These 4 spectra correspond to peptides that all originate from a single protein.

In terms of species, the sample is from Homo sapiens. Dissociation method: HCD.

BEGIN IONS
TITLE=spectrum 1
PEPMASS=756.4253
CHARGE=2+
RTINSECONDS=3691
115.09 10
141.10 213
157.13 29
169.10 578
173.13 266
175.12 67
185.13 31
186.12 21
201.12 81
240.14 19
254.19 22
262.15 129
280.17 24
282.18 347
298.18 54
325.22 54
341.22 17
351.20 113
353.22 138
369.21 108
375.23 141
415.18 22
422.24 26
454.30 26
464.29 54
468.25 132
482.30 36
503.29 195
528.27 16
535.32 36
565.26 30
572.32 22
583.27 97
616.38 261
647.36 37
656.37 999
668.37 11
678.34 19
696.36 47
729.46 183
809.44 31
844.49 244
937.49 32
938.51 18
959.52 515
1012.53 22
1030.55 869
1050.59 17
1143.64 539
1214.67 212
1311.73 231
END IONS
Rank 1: SLPALADDILQLSR (confidence 99%)
Fragment matches: 141.10 [PA-CO internal] | 157.13 [AL-CO internal] | 169.10 [PA internal] | 173.13 [a(2)] | 175.12 [y(1)] | 185.13 [AL internal] | 201.12 [b(2)] | 262.15 [y(2)] | 280.17 [b(3)-H2O] | 282.18 [LPA internal] | 298.18 [b(3)] | 341.22 [a(4)] | 351.20 [b(4)-H2O] | 353.22 [PALA internal] | 369.21 [b(4)] | 375.23 [y(3)] | 415.18 [LADD internal] | 454.30 [a(5)] | 464.29 [b(5)-H2O] | 468.25 [PALAD internal] | 482.30 [b(5)] | 503.29 [y(4)] | 535.32 [b(6)-H2O] | 572.32 [y(10)^2+] | 583.27 [PALADD internal] | 616.38 [y(5)] | 647.36 [y(12)-H2O^2+] | 656.37 [y(12)^2+] | 729.46 [y(6)] | 844.49 [y(7)] | 959.52 [y(8)] | 1012.53 [y(9)-H2O] | 1030.55 [y(9)] | 1143.64 [y(10)] | 1214.67 [y(11)] | 1311.73 [y(12)]

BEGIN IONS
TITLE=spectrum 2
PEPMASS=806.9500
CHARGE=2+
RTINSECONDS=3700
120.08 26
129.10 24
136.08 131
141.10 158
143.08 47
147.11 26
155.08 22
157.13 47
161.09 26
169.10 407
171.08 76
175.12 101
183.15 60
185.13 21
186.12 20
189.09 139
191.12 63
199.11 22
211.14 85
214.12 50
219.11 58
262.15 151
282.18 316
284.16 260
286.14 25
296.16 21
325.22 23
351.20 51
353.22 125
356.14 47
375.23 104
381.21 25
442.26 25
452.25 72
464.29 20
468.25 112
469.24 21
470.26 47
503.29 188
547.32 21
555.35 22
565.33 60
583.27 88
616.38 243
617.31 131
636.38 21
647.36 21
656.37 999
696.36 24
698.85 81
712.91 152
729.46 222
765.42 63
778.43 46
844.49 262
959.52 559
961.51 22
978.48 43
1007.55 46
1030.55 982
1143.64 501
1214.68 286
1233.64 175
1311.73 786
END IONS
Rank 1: TSLPALADDILQLSR (confidence 99%)
Fragment matches: 141.10 [PA-CO internal] | 157.13 [AL-CO internal] | 161.09 [a(2)] | 169.10 [PA internal] | 171.08 [b(2)-H2O] | 175.12 [y(1)] | 183.15 [LP-CO internal] | 185.13 [AL internal] | 189.09 [b(2)] | 211.14 [LP internal] | 262.15 [y(2)] | 282.18 [LPA internal] | 284.16 [b(3)-H2O] | 353.22 [PALA internal] | 375.23 [y(3)] | 381.21 [b(4)-H2O] | 442.26 [a(5)] | 452.25 [b(5)-H2O] | 468.25 [PALAD internal] | 470.26 [b(5)] | 503.29 [y(4)] | 565.33 [b(6)-H2O] | 583.27 [PALADD internal] | 616.38 [y(5)] | 636.38 [b(7)-H2O] | 647.36 [y(12)-H2O^2+] | 656.37 [y(12)^2+] | 712.91 [y(13)^2+] | 729.46 [y(6)] | 844.49 [y(7)] | 959.52 [y(8)] | 1030.55 [y(9)] | 1143.64 [y(10)] | 1214.68 [y(11)] | 1311.73 [y(12)]

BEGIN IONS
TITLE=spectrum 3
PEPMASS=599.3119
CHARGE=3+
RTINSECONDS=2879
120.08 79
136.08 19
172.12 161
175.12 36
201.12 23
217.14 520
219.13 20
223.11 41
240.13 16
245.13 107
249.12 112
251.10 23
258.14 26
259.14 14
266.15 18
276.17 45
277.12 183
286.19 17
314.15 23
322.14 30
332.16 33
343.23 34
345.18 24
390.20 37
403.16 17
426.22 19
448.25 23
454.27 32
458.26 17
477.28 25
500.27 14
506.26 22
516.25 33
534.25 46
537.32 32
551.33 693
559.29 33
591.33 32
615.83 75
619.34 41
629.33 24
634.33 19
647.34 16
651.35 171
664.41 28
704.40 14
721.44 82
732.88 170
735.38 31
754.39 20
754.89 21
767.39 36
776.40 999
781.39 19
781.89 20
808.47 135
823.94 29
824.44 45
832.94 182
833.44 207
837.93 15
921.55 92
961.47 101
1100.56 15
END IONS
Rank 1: MLSYALRPETWATTR (confidence 99%)
Fragment matches: 136.08 [immonium Y] | 175.12 [y(1)] | 201.12 [LS internal] | 217.14 [a(2)] | 223.11 [SY-CO internal] | 245.13 [b(2)] | 251.10 [SY internal] | 259.14 [y(2)-NH3] | 276.17 [y(2)] | 314.15 [b(3)-H2O] | 322.14 [SYA internal] | 332.16 [b(3)] | 448.25 [y(4)] | 559.29 [y(9)^2+] | 615.83 [y(10)^2+] | 634.33 [y(5)] | 651.35 [y(11)^2+] | 732.88 [y(12)^2+] | 735.38 [y(6)] | 767.39 [y(13)-H2O^2+] | 776.40 [y(13)^2+] | 823.94 [y(14)-H2O^2+] | 824.44 [y(14)-NH3^2+] | 832.94 [y(14)^2+] | 833.44 [y(14)^2+ iso1] | 961.47 [y(8)] | 1100.56 [y(9)-NH3]

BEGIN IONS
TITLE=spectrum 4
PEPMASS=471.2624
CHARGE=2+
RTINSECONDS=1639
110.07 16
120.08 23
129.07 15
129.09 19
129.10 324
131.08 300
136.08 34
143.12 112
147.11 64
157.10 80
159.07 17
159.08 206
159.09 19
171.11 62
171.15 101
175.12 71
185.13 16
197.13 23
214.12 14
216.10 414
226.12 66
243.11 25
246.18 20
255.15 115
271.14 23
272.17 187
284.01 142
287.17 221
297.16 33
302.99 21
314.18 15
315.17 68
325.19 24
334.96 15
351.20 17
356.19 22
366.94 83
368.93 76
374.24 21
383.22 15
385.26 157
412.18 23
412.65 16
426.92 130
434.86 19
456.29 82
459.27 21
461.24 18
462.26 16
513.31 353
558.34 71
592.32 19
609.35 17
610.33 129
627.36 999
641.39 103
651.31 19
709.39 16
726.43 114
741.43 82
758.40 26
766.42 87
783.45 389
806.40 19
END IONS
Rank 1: SAGVNGALPR (confidence 99%)
Fragment matches: 129.07 [AG internal] | 129.10 [GV-CO internal] | 131.08 [a(2)] | 157.10 [GV internal] | 159.08 [b(2)] | 175.12 [y(1)] | 185.13 [AL internal] | 214.12 [VN internal] | 216.10 [b(3)] | 243.11 [NGA internal] | 255.15 [y(2)-NH3] | 271.14 [GVN internal] | 272.17 [y(2)] | 287.17 [a(4)] | 297.16 [b(4)-H2O] | 314.18 [y(6)^2+] | 315.17 [b(4)] | 356.19 [NGAL internal] | 385.26 [y(3)] | 412.18 [b(5)-NH3] | 456.29 [y(4)] | 462.26 [prec-H2O^2+] | 513.31 [y(5)] | 610.33 [y(6)-NH3] | 627.36 [y(6)] | 726.43 [y(7)] | 766.42 [y(8)-NH3] | 783.45 [y(8)]

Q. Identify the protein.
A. Mitoguardin 2 (MIGA2, Q7L4E1).

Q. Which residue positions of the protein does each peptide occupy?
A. MLSYALRPETWATTR (402-416), TSLPALADDILQLSR (544-558), SLPALADDILQLSR (545-558), SAGVNGALPR (575-584).

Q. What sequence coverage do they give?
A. Residue count: 40 covered of 593 total (7%).